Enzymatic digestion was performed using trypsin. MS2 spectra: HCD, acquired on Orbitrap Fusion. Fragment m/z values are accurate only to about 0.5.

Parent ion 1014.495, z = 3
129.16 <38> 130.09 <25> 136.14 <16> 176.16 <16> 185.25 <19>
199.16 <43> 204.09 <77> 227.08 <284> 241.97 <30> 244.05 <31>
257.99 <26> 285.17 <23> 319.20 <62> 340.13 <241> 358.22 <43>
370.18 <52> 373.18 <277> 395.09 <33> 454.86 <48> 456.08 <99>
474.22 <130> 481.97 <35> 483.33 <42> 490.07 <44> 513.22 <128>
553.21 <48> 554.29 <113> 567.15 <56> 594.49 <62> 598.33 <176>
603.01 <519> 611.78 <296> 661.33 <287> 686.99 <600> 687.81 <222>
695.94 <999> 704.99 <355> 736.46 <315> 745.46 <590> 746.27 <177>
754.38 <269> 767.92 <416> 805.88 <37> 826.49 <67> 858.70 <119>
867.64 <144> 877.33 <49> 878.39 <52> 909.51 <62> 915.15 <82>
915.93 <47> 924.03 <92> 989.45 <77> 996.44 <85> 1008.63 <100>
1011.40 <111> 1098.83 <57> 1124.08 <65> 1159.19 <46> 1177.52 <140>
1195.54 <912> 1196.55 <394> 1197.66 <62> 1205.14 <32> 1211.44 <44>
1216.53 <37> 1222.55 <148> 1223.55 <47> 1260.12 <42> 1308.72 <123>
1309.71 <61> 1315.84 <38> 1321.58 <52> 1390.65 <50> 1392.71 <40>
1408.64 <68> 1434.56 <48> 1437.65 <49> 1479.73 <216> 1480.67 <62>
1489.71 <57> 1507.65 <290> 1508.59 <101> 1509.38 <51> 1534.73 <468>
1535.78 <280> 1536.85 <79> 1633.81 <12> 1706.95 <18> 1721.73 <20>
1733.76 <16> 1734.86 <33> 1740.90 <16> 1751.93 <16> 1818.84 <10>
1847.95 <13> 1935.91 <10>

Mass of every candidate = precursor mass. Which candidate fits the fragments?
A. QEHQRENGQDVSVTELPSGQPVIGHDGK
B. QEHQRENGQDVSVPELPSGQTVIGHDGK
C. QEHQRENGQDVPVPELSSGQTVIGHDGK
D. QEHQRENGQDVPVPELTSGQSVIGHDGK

Option B. Count the b and y ions that match: 23 for A, 33 for B, 19 for C and 16 for D.

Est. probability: 99%
Fragment ions:
y1-H2O: 129.16
y2: 204.09
b2: 257.99
y3: 319.20
b5++: 340.13
b3: 395.09
y4: 456.08
y14-H2O+++ or y14-NH3+++: 474.22
y5: 513.22
b9++: 554.29
y12++: 598.33
b10++: 611.78
b5-H2O or b11++: 661.33
b12++: 704.99
y22+++: 745.46
b13++: 754.38
y15++: 767.92
y8: 826.49
b15-H2O++ or b15-NH3++: 858.70
b15++: 867.64
b16-H2O++: 915.15
b16++: 924.03
parent-H2O+++: 1008.63
y10: 1011.40
b21++: 1159.19
y12-H2O: 1177.52
y12: 1195.54
y12 isotope: 1196.55
b10: 1222.55
b10 isotope: 1223.55
y24++: 1260.12
y13: 1308.72
y13 isotope: 1309.71
b11: 1321.58
b12-H2O: 1390.65
y26++: 1392.71
b12: 1408.64
y14: 1437.65
a13: 1479.73
b13-H2O: 1489.71
b13: 1507.65
b13 isotope: 1508.59
y15: 1534.73
y15 isotope: 1535.78
y16: 1633.81
b15: 1733.76